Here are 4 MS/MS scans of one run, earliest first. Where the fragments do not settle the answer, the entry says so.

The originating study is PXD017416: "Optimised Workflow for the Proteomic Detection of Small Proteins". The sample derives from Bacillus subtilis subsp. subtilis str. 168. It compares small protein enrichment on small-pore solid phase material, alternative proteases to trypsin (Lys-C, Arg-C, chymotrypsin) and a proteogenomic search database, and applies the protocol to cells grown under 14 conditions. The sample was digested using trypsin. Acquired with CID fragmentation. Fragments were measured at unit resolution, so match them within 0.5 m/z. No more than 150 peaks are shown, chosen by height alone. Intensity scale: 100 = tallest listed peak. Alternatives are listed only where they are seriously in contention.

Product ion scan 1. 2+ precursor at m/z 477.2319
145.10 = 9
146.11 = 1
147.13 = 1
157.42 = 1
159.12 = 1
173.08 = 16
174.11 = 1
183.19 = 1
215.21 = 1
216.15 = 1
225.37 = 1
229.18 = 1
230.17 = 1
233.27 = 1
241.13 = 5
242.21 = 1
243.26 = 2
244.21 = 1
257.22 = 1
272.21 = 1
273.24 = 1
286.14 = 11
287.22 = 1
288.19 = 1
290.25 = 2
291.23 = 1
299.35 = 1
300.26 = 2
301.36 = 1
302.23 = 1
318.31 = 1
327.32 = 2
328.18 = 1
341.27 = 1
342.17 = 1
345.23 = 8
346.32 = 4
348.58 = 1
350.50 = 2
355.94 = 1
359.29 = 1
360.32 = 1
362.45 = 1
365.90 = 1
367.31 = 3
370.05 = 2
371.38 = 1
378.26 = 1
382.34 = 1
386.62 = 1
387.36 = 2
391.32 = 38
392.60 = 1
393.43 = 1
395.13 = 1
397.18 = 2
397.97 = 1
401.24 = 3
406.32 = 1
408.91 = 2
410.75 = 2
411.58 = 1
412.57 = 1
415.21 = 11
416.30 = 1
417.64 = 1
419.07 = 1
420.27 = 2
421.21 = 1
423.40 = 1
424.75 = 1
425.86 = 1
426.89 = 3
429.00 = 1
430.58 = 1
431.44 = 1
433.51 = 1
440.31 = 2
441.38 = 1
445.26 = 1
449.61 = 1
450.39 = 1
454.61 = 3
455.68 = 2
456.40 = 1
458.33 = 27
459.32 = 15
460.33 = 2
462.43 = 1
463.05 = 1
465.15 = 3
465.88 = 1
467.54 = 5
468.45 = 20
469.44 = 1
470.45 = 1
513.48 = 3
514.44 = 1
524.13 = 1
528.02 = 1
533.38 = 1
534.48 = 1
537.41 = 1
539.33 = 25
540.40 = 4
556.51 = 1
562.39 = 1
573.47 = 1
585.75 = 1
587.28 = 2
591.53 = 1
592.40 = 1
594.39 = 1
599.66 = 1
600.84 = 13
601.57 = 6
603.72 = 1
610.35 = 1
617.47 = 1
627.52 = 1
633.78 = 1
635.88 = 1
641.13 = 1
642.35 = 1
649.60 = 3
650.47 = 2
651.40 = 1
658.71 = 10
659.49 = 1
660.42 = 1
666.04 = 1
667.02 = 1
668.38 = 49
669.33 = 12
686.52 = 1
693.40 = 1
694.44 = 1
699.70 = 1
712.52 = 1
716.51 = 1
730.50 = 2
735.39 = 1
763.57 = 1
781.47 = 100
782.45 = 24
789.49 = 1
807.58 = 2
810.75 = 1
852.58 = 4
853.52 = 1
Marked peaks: 367.31 is y3 +GYK, 539.33 is y5 +GD, 668.38 is y6 +E, 781.47 is y7 +I, 391.32 is y7++, 852.58 is y8 +A, 426.89 is y8++, 173.08 is b2 +TA, 286.14 is b3 +I, 415.21 is b4 +E, 465.15 is y4-NH3, 397.18 is b4-H2O, 145.10 is a2, 387.36 is a4, 468.45 is prec-H2O++, 416.30 is b4 M+1, 540.40 is y5 M+1, 669.33 is y6 M+1, 782.45 is y7 M+1, 853.52 is y8 M+1
Sequence: TAIEGDGYK (confidence 0.99)
Mass error: -1.0 ppm
Intensity explained: 62%
Cleavages seen: 5 of 8
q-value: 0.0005
Species: Bacillus subtilis

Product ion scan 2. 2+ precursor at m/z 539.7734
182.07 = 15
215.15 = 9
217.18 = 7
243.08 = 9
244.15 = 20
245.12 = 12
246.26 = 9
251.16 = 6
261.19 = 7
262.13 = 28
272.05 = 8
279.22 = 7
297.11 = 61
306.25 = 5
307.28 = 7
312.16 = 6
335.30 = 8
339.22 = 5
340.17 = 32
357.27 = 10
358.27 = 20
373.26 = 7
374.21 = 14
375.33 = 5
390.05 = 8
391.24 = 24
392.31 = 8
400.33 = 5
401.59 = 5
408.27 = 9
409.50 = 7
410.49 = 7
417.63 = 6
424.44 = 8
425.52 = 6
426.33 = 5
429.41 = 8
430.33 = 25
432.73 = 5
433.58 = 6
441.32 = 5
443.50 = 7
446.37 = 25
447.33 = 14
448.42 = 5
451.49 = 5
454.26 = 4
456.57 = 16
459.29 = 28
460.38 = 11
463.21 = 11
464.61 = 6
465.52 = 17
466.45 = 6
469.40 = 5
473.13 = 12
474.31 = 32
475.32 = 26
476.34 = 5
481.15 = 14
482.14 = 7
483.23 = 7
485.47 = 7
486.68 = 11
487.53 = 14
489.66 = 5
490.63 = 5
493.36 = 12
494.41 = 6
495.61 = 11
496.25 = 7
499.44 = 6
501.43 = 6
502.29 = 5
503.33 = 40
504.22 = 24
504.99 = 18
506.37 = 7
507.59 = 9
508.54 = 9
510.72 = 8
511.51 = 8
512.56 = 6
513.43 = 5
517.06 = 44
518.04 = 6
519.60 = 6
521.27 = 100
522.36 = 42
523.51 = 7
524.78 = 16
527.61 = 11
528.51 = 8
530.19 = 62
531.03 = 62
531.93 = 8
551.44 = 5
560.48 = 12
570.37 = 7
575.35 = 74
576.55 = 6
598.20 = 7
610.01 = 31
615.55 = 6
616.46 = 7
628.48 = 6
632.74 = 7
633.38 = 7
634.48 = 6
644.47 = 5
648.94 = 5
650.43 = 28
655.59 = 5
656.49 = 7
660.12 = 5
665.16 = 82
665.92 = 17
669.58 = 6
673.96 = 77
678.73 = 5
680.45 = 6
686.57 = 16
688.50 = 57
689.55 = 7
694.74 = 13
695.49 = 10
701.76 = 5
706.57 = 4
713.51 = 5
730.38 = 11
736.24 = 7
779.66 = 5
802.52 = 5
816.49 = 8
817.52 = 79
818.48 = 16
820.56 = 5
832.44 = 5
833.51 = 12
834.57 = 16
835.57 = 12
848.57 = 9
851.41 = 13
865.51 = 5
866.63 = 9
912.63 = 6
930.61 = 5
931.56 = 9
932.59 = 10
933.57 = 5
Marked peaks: 246.26 is y2 +VK, 375.33 is y3 +E, 446.37 is y4 +A, 575.35 is y5 +E, 688.50 is y6 +I, 817.52 is y7 +E, 931.56 is y8 +N, 262.13 is b2 +FN, 391.24 is b3 +E, 633.38 is b5 +IE, 833.51 is b7 +AE, 932.59 is b8 +V, 357.27 is y3-H2O, 358.27 is y3-NH3, 244.15 is b2-H2O, 373.26 is b3-H2O, 374.21 is b3-NH3, 531.03 is prec-H2O++, 392.31 is b3 M+1, 576.55 is y5 M+1, 689.55 is y6 M+1, 818.48 is y7 M+1, 933.57 is b8 M+1
Sequence: FNEIEAEVK (confidence 0.99)
Mass error: -1.8 ppm
Intensity explained: 24%
Cleavages seen: 8 of 8
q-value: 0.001
Species: Bacillus subtilis

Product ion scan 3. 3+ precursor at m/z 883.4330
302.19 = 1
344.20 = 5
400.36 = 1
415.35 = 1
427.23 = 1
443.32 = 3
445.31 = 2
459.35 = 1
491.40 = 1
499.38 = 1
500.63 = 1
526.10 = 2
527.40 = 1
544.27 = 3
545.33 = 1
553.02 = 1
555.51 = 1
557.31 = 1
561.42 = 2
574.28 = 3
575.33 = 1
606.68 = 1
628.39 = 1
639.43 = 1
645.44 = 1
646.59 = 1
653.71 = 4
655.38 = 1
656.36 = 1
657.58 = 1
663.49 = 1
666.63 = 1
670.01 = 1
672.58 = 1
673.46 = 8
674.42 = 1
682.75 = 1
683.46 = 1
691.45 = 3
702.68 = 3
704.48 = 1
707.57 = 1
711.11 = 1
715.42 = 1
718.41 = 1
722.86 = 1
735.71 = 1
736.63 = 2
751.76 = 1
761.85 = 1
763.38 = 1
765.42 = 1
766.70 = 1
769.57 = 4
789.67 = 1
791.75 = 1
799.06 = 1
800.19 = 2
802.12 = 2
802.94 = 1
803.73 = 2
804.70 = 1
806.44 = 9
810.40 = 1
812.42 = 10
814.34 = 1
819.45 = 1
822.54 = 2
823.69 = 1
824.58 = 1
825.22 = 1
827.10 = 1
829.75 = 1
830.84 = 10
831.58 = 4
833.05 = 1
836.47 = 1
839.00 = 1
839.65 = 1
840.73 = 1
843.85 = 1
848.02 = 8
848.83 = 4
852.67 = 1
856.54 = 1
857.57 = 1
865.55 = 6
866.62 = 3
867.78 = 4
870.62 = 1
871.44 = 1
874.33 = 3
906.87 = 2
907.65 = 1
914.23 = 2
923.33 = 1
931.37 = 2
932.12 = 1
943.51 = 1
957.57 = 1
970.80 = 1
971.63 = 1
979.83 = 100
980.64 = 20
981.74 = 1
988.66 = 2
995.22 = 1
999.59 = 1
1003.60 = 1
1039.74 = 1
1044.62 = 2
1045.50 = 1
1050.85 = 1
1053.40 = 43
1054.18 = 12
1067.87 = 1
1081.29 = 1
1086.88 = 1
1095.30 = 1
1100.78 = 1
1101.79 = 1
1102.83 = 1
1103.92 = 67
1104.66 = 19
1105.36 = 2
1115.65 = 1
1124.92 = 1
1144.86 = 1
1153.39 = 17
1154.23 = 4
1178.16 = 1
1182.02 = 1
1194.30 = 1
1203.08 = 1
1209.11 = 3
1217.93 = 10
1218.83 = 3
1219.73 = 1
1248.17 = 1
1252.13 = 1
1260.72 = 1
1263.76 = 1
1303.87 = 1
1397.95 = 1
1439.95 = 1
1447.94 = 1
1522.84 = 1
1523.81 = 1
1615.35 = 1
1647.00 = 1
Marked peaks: 561.42 is y5, 874.33 is y8 +AGK(+57.02), 802.12 is y14++, 979.83 is y17++ +PEE, 1053.40 is y18++ +F, 702.68 is y18+++, 1103.92 is y19++ +T, 1153.39 is y20++ +V, 1217.93 is y21++ +E, 812.42 is y21+++, 344.20 is b3 +DVE, 443.32 is b4 +V, 544.27 is b5 +T, 691.45 is b6 +F, 831.58 is b14++, 526.10 is b5-H2O, 673.46 is b6-H2O, 822.54 is b14-H2O++, 806.44 is y21-H2O+++ or y21-NH3+++, 674.42 is b6-H2O M+1
Sequence: DVEVTFPEEYHAEDLAGK(+57.02)PAVFK (confidence 0.65); else something else (confidence 0.35)

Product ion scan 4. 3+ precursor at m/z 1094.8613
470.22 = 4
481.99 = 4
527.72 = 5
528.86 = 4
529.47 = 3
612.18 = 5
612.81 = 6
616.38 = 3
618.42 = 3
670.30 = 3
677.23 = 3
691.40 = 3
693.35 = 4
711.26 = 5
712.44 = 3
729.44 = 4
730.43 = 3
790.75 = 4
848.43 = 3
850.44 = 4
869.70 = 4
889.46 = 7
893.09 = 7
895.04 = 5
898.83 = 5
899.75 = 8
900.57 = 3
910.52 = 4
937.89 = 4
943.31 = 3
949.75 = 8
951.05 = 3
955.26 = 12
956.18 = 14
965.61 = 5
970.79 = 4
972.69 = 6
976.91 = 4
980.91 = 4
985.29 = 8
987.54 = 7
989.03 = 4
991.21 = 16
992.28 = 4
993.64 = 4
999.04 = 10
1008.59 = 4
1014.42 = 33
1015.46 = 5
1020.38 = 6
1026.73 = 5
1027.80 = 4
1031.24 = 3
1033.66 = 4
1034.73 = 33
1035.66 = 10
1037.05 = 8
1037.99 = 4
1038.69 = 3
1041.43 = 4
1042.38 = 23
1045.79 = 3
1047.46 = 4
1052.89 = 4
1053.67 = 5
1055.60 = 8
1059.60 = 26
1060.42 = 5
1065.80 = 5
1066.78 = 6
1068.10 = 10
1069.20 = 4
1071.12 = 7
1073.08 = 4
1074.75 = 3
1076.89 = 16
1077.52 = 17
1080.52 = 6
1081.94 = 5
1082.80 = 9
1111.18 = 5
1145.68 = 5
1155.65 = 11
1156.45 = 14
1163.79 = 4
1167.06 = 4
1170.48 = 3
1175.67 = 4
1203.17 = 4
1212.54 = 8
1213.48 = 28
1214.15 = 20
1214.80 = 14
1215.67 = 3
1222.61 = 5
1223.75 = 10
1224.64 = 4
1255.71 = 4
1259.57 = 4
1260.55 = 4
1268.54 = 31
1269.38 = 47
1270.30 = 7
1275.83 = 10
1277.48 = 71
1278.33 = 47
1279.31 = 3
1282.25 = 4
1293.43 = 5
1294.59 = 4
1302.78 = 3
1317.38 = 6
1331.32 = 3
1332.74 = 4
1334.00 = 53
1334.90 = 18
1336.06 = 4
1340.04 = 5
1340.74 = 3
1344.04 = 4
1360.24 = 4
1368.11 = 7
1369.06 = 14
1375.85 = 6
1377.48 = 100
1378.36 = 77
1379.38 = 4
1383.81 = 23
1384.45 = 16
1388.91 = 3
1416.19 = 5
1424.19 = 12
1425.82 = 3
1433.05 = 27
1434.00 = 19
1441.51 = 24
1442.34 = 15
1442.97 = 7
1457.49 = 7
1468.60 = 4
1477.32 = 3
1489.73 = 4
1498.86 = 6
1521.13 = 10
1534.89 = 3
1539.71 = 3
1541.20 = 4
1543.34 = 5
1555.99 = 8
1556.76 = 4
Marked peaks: 1223.75 is y11, 991.21 is y18++, 1034.73 is y19++ +S, 1155.65 is y21++ +EI, 1213.48 is y22++ +D, 1277.48 is y23++ +Q, 1334.00 is y24++ +I, 1377.48 is y25++ +S, 1441.51 is y26++ +Q, 999.04 is y27+++ +L, 616.38 is b6, 729.44 is b7 +I, 1214.80 is b11, 1215.67 is b11 M+1, 1224.64 is y11 M+1
Sequence: ATDLQSIQDEISALTDEIDGISN(+0.98)RTEFNGK isolated at M+1 (confidence 0.50); else ATDLQSIQDEISALTDEIDGISN(+0.98)RTEFN(+0.98)GK (confidence 0.25); else ATDLQSIQ(+0.98)DEISALTDEIDGISNRTEFN(+0.98)GK (confidence 0.05); else something else (confidence 0.20)
Species: Bacillus subtilis